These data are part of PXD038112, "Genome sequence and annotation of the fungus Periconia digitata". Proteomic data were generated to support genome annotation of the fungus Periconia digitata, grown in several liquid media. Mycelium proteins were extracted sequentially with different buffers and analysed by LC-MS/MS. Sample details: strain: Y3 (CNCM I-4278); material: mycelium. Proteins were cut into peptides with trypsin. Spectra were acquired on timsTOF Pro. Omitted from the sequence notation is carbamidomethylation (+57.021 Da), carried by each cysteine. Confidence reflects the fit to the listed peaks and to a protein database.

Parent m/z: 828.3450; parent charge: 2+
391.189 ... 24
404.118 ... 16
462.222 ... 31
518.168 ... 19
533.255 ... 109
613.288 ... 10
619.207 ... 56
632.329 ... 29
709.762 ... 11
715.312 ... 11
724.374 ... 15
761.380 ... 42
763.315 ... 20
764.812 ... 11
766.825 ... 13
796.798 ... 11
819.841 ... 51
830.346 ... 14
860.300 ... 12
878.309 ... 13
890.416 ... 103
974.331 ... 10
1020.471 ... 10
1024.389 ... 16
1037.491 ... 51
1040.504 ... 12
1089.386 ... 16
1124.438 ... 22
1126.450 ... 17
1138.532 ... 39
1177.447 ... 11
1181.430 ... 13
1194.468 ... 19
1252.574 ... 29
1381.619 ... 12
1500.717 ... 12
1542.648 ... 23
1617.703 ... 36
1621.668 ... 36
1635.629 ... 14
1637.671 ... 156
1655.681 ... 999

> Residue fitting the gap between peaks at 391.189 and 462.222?
Here the gap is 71.033, a match for alanine (A) with its residue mass of 71.037.

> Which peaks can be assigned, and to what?
391.189: y3 | 462.222: y4 | 533.255: y5 | 632.329: y6 | 761.380: y7 | 890.416: y8 | 1037.491: y9 | 1138.532: y10 | 1252.574: y11 | 1381.619: y12 | 404.118: b3 | 518.168: b4 | 619.207: b5 | 1194.468: b10 | 1020.471: y9-NH3 | 878.309: b7-NH3 | 1177.447: b10-NH3 | 819.841: parent-NH3²⁺ | 1655.681: parent

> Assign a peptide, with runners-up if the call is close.
NCENTFEEVAASER (near certain)

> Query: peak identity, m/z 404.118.
You are looking at b3 at m/z 404.118, which corresponds to the first 3 residues (NCE), charge 1+.